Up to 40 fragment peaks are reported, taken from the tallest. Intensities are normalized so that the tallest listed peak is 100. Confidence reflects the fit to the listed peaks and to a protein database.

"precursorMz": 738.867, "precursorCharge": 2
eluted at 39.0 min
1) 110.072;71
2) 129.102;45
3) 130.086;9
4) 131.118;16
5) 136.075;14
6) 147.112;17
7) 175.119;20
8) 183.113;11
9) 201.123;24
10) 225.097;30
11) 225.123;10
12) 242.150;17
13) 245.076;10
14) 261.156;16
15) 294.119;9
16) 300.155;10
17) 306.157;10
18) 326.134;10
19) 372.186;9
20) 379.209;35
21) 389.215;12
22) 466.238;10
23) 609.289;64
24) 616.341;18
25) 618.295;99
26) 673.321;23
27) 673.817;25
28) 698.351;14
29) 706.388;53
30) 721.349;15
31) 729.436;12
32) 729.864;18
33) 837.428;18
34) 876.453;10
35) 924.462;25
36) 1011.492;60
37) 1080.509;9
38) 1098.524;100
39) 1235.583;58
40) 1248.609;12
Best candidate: IQHSSSMPTFSVR
How sure: 0.99
Mods: none | Chemical formula: C63H101N19O20S | Calculated monoisotopic mass: 1475.7191 Da | Intensity explained: 71% | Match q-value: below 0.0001 | Source protein: 60S ribosomal protein L18a (100117500, A0A7M7H862) | Species: Nasonia vitripennis | Observed mass: 1475.719 Da | Order not fixed by the main ion series: I1-Q2, P8-V12
Annotated peaks: 110.072 imm H, 175.119 y1, 225.097 int. HS, 225.123 b2-NH3, 242.150 b2, 379.209 b3, 466.238 b4, 609.289 y11-H2O²⁺, 618.295 y11²⁺, 673.321 y12-H2O²⁺, 673.817 y12-NH3²⁺, 706.388 y6, 729.864 parent-H2O²⁺, 837.428 y7, 924.462 y8, 1011.492 y9, 1080.509 y10-H2O, 1098.524 y10, 1235.583 y11

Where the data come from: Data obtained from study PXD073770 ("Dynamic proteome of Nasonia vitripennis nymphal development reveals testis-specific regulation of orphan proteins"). Sampled organism(s): Nasonia vitripennis. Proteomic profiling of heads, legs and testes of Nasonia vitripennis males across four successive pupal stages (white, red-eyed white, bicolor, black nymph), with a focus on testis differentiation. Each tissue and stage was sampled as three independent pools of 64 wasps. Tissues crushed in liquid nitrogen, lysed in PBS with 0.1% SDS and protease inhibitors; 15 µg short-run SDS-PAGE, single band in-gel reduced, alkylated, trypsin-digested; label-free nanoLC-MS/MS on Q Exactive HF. For digestion, trypsin was used. Source instrument: Q Exactive HF.